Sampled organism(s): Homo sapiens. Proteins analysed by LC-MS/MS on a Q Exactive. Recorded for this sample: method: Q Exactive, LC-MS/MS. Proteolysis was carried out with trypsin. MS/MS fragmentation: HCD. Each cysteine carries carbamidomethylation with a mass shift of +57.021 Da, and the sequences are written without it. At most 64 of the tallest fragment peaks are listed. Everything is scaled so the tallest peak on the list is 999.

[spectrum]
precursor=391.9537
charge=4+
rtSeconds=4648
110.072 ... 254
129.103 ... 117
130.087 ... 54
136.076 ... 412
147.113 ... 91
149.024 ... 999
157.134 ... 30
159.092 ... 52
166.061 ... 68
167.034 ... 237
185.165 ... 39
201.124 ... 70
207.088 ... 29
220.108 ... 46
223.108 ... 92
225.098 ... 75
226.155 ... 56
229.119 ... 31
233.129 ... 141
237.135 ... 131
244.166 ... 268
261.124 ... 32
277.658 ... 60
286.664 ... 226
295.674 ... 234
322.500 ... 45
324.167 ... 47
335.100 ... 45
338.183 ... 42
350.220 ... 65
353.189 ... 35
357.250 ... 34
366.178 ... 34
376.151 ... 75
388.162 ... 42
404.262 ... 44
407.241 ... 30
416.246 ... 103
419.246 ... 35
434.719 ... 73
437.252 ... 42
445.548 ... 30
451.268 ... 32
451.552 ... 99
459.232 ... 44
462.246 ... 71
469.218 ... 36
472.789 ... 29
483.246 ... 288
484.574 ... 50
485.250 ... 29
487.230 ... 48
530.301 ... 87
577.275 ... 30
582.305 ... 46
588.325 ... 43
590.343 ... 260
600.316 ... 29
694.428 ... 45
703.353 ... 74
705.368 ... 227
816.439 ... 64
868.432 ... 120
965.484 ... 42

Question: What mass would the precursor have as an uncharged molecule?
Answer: Subtract 1.00728 from the m/z and multiply the result by 4: 1563.786 Da.

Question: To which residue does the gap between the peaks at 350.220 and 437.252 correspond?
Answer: The residue mass of serine (S) is 87.032, which matches the gap of 87.032.

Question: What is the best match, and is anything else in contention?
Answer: LVHSYPYDWRTK
Estimated confidence: firm, 99%

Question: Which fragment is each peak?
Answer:
  147.113 y_1
  404.262 y_3
  590.343 y_4
  295.674 y_4^2
  705.368 y_5
  353.189 y_5^2
  868.432 y_6
  434.719 y_6^2
  965.484 y_7
  483.246 y_7^2
  322.500 y_7^3
  451.552 y_10^3
  484.574 y_11^3
  350.220 b_3
  437.252 b_4
  600.316 b_5
  129.103 y_1-18
  130.087 y_1-17
  582.305 b_5-18
  185.165 a_2
  207.088 internal HS-18
  225.098 internal HS
  233.129 internal YP-28
  237.135 internal VH
  261.124 internal YP
  324.167 internal VHS
  376.151 internal PYD
  388.162 internal HSY
  487.230 internal VHSY
  110.072 imm H
  136.076 imm Y
  159.092 imm W

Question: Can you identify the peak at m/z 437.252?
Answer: The signal at m/z 437.252 corresponds to b_4, namely the first 4 residues (LVHS), charge 1+.

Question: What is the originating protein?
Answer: Isoleucine--tRNA ligase, mitochondrial (IARS2, Q9NSE4), residues 459 to 470.